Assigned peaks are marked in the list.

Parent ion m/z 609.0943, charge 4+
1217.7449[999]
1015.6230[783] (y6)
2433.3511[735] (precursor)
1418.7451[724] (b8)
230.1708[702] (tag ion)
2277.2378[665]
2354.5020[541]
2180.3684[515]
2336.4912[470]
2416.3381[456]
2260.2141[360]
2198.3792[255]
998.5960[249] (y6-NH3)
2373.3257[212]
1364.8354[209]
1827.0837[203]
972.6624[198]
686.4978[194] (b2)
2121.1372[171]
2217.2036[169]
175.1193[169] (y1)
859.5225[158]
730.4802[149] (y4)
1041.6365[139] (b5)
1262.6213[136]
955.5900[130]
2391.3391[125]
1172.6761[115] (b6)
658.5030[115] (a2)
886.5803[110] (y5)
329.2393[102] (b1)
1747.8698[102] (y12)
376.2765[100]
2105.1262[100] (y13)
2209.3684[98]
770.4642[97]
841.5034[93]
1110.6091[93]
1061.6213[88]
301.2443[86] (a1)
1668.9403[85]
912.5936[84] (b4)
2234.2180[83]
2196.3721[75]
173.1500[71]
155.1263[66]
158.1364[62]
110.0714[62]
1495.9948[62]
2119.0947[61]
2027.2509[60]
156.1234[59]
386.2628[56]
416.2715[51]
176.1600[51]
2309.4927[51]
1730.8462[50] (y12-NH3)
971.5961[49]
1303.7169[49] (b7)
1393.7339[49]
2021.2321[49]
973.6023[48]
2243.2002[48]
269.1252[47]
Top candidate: [TMT6plex]-VK[TMT6plex]PEEMMDERPK[TMT6plex]TR (confidence 0.99)
Elemental formula: C96[13C]12H184N25[15N]3O30S2 | Mass error: -0.3 ppm | Intensity explained: 38% | Bond coverage: 10 of 13 | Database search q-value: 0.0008 | Source protein: Apoptotic chromatin condensation inducer in the nucleus (ACIN1, Q9UKV3) | Position in protein: 314-327 | Organism: Homo sapiens | Measured neutral mass: 2432.348 Da

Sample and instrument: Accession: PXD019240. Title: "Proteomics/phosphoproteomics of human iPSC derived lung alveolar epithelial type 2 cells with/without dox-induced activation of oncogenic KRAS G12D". Source species: Homo sapiens. Recorded for this sample: strain: iPSC line with NKX2-1 GFP and SFTPC tdTomato reporters; material: iPSC-derived alveolar epithelial type 2 cells; genotype: doxycycline-inducible KRAS G12D in AAVS1; extract: whole proteome; tmt mix: doxycycline vs vehicle. Proteins were digested with trypsin. The peptides were measured on Q Exactive HF-X. Multiply charged fragments may be listed at their singly charged m/z, since the data were charge-deconvoluted.